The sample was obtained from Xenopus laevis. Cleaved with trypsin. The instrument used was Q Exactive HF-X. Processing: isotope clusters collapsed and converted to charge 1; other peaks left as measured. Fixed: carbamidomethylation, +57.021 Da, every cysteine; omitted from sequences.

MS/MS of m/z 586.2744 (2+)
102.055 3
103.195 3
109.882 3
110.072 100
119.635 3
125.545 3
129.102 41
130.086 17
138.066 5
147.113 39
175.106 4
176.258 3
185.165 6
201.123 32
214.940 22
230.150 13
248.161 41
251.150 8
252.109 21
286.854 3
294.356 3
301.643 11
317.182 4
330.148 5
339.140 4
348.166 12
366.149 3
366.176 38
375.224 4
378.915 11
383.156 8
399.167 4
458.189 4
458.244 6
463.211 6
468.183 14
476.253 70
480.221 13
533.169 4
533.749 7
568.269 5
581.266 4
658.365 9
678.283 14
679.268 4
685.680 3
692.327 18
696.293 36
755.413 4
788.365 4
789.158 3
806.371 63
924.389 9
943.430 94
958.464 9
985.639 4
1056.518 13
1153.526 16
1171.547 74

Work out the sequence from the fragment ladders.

The precursor m/z of 586.2744 at charge 2+ translates to a neutral mass of 1170.534 Da.

We read the y series from the C-terminus, starting from water plus a proton (19.018):
y1 147.113: +128.095 = K
y2 248.161: +101.048 = T
y4 476.253: +228.092 = a gap that could be D + L/I, or E + V, or M + P, or N + N
y6 692.327: +216.074 = a gap that could be D + T, or E + S
y7 806.371: +114.044 = N
y8 943.430: +137.059 = H
y9 1056.518: +113.088 = L/I
Spacing between the final y ion and MH+: 115.02 = D

Stepping through the b ions from the N-terminus, beginning from a proton (1.007):
b(n) 366.176: +365.169 = residues not identified by this step
b(n) 480.221: +114.045 = N
b(n) 696.293: +216.072 = a gap that could be D + T, or E + S
b(n) 924.389: +228.096 = a gap that could be D + L/I, or E + V, or M + P, or N + N
Whole peptide (MH+, less water) minus the last b ion: 229.14 = a gap that could be K + T

The steps fix DLHN<216.072><228.096>TK, where a mass stands for residues that they leave open. Leu and Ile weigh the same, so both are written L.

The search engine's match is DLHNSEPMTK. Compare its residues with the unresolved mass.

- SE: calculated 216.075, observed 216.072
- PM: calculated 228.093, observed 228.096
Total: 1170.534 Da calculated, 1170.534 Da from the precursor.

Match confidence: confident, 99%
Matched peaks: 102.055 -> imm. E | 110.072 -> imm. H | 129.102 -> y1-H2O | 130.086 -> y1-NH3 | 147.113 -> y1 | 201.123 -> a2 | 230.150 -> y2-H2O | 248.161 -> y2 | 251.150 -> LH internal | 252.109 -> HN internal | 330.148 -> PMT internal | 339.140 -> HNS internal | 348.166 -> b3-H2O | 366.176 -> b3 | 458.244 -> y4-H2O | 463.211 -> y8-H2O 2+ | 468.183 -> HNSE internal | 476.253 -> y4 | 480.221 -> b4 | 678.283 -> b6-H2O | 679.268 -> b6-NH3 | 692.327 -> y6 | 696.293 -> b6 | 788.365 -> y7-H2O | 806.371 -> y7 | 924.389 -> b8 | 943.430 -> y8 | 1056.518 -> y9 | 1171.547 -> precursor